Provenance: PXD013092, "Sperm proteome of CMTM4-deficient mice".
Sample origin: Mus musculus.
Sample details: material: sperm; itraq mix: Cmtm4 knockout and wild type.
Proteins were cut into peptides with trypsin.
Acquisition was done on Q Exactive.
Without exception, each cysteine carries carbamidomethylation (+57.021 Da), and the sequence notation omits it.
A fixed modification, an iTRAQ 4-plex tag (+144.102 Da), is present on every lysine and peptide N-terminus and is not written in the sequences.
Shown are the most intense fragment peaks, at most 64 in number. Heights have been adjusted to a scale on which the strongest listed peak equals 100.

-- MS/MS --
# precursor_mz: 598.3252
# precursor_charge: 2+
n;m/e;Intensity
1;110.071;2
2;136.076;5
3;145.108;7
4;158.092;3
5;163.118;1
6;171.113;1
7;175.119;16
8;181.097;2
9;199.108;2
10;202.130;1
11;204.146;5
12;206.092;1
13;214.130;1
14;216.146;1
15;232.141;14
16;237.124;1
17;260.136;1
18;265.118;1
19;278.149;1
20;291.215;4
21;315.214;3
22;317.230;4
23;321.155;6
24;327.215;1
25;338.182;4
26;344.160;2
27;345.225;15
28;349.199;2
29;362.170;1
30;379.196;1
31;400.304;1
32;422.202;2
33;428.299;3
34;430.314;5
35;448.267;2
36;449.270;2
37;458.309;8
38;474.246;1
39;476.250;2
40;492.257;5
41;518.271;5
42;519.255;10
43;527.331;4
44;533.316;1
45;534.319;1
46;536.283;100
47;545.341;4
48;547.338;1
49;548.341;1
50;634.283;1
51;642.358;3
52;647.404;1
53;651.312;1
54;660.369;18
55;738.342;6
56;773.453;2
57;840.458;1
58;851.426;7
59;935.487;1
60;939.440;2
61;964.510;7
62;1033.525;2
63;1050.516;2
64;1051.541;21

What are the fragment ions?
136.08 (imm Y); 145.11 (tag ion); 158.09 (y1-NH3); 171.11 (int. PT-CO); 175.12 (y1); 181.10 (int. PT-H2O); 199.11 (int. PT); 204.15 (a1); 232.14 (b1); 237.12 (int. TY-CO); 265.12 (int. TY); 317.23 (a2); 321.16 (y2-NH3); 327.22 (b2-H2O); 338.18 (y2); 344.16 (int. PTY-H2O); 345.23 (b2); 362.17 (int. PTY); 422.20 (y3-NH3); 430.31 (a3); 458.31 (b3); 474.25 (y8-NH3++); 518.27 (y4-H2O); 519.26 (y4-NH3); 527.33 (b4-H2O); 536.28 (y4); 545.34 (b4); 634.28 (y5-NH3); 642.36 (b5-H2O); 651.31 (y5); 660.37 (b5); 738.34 (y6); 840.46 (b7-H2O); 851.43 (y7); 964.51 (y8)

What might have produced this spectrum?
SLLSDPTYR
Match confidence: confident, 99%

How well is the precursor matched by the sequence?
The calculated value is m/z 598.3256, and the resulting error is -0.7 ppm.

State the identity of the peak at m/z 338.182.
m/z 338.182 is due to y2, that is, the last 2 residues (YR), charge 1+.

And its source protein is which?
Stress-induced-phosphoprotein 1 (Stip1, Q60864), residues 145 to 153.